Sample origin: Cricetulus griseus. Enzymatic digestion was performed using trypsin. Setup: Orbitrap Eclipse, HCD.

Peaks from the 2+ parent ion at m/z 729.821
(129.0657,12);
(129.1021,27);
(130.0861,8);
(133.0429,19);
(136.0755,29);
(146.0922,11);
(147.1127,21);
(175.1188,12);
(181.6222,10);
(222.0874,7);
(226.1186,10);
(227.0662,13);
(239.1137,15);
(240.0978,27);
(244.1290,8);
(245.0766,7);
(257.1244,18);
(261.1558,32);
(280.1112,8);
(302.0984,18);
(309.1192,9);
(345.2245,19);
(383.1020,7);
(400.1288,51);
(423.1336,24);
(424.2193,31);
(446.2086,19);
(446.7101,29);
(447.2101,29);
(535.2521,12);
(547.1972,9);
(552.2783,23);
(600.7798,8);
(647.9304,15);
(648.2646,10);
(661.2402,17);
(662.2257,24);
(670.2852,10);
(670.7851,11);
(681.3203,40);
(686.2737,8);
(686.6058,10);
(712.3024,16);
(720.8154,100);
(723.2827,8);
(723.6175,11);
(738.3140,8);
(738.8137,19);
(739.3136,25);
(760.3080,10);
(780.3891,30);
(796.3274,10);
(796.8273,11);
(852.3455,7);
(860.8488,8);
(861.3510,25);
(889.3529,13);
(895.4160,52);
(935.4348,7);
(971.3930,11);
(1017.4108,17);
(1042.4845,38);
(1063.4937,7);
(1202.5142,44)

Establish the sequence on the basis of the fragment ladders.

The precursor, m/z 729.821 with charge state 2+, has neutral mass 1457.627 Da.

y series (read from the C-terminus; start 19.018, water plus a proton):
y1 147.1127: +128.0949 = K
y2 261.1558: +114.0431 = N
y3 424.2193: +163.0635 = Y
y4 552.2783: +128.0590 = Q
y5 681.3203: +129.0420 = E
y6 780.3891: +99.0688 = V
y7 895.4160: +115.0269 = D
y8 1042.4845: +147.0685 = F
y9 1202.5142: +160.0297 = C(+57.02)
From the end of the y ladder to the whole peptide (MH+): 256.12 = maybe Q + Q

Reading, N- to C-terminus: [gap 256.12]C[+57.0215]FDVEQYNK (unresolved stretches are given as masses).

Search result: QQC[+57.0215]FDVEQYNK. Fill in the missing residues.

The gap of 256.12 is QQ, calculated 256.117.
Peptide mass: 1457.625 Da (calculated).

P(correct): 99%
Peak labels: {"147.11": "y1", "261.16": "y2", "424.22": "y3", "552.28": "y4", "681.32": "y5", "780.39": "y6", "895.42": "y7", "1042.48": "y8", "1202.51": "y9", "257.12": "b2", "129.10": "y1-H2O", "130.09": "y1-NH3", "244.13": "y2-NH3", "535.25": "y4-NH3", "239.11": "b2-H2O", "240.10": "b2-NH3", "400.13": "b3-NH3", "547.20": "b4-NH3", "661.24": "b5-H2O", "662.23": "b5-NH3", "760.31": "b6-H2O", "889.35": "b7-H2O", "1017.41": "b8-H2O", "720.82": "p-H2O^2+", "423.13": "C[+57.0215]FD internal", "133.04": "immonium C(cam)", "136.08": "immonium Y"}